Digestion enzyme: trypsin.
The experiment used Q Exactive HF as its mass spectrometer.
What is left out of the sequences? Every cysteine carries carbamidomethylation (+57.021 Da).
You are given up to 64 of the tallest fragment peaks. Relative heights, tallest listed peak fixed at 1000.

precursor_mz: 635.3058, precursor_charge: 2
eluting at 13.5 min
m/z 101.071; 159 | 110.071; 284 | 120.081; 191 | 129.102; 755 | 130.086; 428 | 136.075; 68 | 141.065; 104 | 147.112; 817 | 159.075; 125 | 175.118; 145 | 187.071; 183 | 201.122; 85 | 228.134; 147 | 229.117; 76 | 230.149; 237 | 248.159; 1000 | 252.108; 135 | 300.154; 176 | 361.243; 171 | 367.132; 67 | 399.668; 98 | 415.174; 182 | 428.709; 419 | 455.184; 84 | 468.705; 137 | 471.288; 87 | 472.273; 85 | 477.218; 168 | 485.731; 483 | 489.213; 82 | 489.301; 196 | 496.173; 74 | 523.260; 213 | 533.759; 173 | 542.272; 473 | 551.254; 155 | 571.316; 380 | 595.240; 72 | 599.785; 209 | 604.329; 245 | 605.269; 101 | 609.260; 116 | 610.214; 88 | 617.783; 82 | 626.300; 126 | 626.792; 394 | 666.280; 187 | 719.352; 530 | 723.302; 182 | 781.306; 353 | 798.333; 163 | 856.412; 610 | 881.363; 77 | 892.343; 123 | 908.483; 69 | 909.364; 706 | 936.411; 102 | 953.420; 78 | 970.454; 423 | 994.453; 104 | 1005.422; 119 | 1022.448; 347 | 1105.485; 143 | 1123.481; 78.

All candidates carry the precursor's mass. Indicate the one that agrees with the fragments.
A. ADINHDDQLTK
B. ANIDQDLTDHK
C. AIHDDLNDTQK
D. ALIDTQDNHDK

Option A: ADINHDDQLTK. Tally of matched b and y ions: 20 for A, 5 for B, 3 for C and 3 for D.

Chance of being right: 0.99
Labelled peaks: 101.071 -> Q immonium | 110.071 -> H immonium | 129.102 -> y_1-H2O | 130.086 -> y_1-NH3 | 147.112 -> y_1 | 159.075 -> a_2 | 187.071 -> b_2 | 201.122 -> int. DI-CO | 228.134 -> int. IN | 229.117 -> int. DI | 230.149 -> y_2-H2O | 248.159 -> y_2 | 252.108 -> int. NH | 300.154 -> b_3 | 361.243 -> y_3 | 367.132 -> int. NHD | 428.709 -> y_7^2 | 455.184 -> b_8^2 | 471.288 -> y_4-H2O | 472.273 -> y_4-NH3 | 477.218 -> y_8-NH3^2 | 485.731 -> y_8^2 | 489.301 -> y_4 | 496.173 -> int. HDDQ | 523.260 -> a_5 | 533.759 -> y_9-NH3^2 | 542.272 -> y_9^2 | 551.254 -> b_5 | 599.785 -> y_10^2 | 604.329 -> y_5 | 626.300 -> precursor-H2O^2 | 626.792 -> precursor-NH3^2 | 666.280 -> b_6 | 719.352 -> y_6 | 781.306 -> b_7 | 856.412 -> y_7 | 892.343 -> b_8-NH3 | 909.364 -> b_8 | 953.420 -> y_8-NH3 | 970.454 -> y_8 | 994.453 -> a_9 | 1005.422 -> b_9-NH3 | 1022.448 -> b_9 | 1105.485 -> b_10-H2O